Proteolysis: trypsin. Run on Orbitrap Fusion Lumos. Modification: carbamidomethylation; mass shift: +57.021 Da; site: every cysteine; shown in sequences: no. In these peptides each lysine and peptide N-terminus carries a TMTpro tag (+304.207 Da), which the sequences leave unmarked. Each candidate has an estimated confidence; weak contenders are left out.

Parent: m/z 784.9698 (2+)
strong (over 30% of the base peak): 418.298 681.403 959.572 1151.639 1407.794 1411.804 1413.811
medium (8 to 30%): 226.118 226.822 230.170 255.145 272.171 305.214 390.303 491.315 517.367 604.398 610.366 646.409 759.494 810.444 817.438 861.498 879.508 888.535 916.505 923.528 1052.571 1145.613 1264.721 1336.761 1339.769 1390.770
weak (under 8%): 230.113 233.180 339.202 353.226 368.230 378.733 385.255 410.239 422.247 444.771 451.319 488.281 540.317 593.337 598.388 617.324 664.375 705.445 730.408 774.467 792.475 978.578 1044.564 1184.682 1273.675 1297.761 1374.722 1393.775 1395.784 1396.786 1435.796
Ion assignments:
272.17 → y2 +PR
385.26 → y3 +L
610.37 → y5 +PQ
681.40 → y6 +A
810.44 → y7 +E
923.53 → y8 +L
1052.57 → y9 +E
1151.64 → y10 +V
418.30 → b1 +I
517.37 → b2 +V
646.41 → b3 +E
759.49 → b4 +L
888.54 → b5 +E
959.57 → b6 +A
1184.68 → b8 +PQ
1297.76 → b9 +L
255.15 → y2-NH3
368.23 → y3-NH3
593.34 → y5-NH3
664.38 → y6-NH3
390.30 → a1
226.12 → PQ internal
339.20 → PQL internal
410.24 → APQL internal
305.21 → tag ion
Peptide matches:
* IVELEAPQLPR (confidence 0.99)
PTMs: only the fixed ones; Elemental formula: C65[13C]7H122N16[15N]2O20; Monoisotopic mass: 1567.9258 Da; Bonds covered: 8 of 10; Precursor neutral mass: 1567.925 Da; Residues whose order the peaks leave open: P7-Q8, P10-R11
Probable co-eluting peptide: SVITSSVTQTQVSLELAER (3+), giving y4 488.28, b2 491.32, b3 604.40, y5 617.32, b4 705.45, y6 730.41, b5 792.48, y7 817.44, b6 879.51, y8 916.51, b7 978.58, y9 1044.56, y10 1145.61, y11 1273.68, y12 1374.72